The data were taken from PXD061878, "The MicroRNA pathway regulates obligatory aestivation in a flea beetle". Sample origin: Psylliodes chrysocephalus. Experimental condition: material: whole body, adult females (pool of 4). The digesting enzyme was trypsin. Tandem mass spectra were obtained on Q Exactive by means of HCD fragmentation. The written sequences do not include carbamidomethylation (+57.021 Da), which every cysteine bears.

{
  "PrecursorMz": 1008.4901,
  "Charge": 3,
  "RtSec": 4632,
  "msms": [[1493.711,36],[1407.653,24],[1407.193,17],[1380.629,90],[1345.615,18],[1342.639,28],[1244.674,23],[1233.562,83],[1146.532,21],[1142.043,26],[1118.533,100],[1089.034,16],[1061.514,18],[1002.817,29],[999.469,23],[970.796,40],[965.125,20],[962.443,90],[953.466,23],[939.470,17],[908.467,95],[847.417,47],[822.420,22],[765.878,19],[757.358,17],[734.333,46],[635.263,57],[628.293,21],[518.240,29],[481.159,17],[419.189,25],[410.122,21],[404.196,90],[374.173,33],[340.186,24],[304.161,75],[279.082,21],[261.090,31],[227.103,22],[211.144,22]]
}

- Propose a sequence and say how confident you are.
  LPESNSIEEFKQQLFDGVDLVTDDER [confident]

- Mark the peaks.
  211.144,b2
227.103,PE internal
304.161,y2
340.186,b3
419.189,y3
628.293,b6
635.263,y5
734.333,y6
757.358,b13-NH3++
765.878,b13++
822.420,b14++
847.417,y7
939.470,y16++
953.466,b16++
962.443,y8
970.796,y25+++
999.469,b9
1002.817,prec-NH3+++
1061.514,y9
1089.034,b19++
1118.533,y10
1142.043,y19++
1146.532,b10
1233.562,y11
1342.639,y23++
1380.629,y12
1493.711,y13